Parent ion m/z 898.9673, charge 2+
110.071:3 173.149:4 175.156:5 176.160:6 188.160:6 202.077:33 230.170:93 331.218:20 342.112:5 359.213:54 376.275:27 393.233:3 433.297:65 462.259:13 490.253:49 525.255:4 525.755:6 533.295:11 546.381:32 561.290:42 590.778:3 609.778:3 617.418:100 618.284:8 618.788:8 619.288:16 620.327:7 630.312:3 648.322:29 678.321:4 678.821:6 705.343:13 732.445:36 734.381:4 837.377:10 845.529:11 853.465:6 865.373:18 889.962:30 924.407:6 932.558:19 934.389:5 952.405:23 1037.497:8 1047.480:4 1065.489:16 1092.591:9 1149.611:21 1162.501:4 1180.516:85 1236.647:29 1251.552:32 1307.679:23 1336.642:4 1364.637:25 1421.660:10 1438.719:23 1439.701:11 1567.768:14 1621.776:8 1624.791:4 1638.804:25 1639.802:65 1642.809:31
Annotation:
  376.275 y1
  433.297 y2
  546.381 y3
  617.418 y4
  732.445 y5
  845.529 y6
  932.558 y7
  1092.591 y8
  1149.611 y9
  1236.647 y10
  1307.679 y11
  1438.719 y12
  359.213 b1
  490.253 b2
  561.290 b3
  648.322 b4
  705.343 b5
  865.373 b6
  952.405 b7
  1065.489 b8
  1180.516 b9
  1251.552 b10
  1364.637 b11
  1421.660 b12
  630.312 b4-H2O
  934.389 b7-H2O
  1047.480 b8-H2O
  1162.501 b9-H2O
  331.218 a1
  462.259 a2
  533.295 a3
  620.327 a4
  837.377 a6
  924.407 a7
  1037.497 a8
  1336.642 a11
  889.962 p-H2O++
  230.170 intact tag
Shortlist:
#1 (tmt)-EMASGC(cam)SIDALGK(tmt), probability 0.99
Calculated mass: 1795.9214 Da
Precursor error: -0.8 ppm
Bonds covered: 12 of 12
Neutral mass: 1795.920 Da
Residues whose order the peaks leave open: none

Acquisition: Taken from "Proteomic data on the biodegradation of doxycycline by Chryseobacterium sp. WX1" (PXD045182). Source organism: Chryseobacterium sp. P567. Sample details: strain: WX1; material: cells; time: 24 h; medium: doxycycline degradation medium. Cleaved with trypsin. The measurements used Orbitrap Exploris 480 as the mass spectrometer and HCD for fragmentation.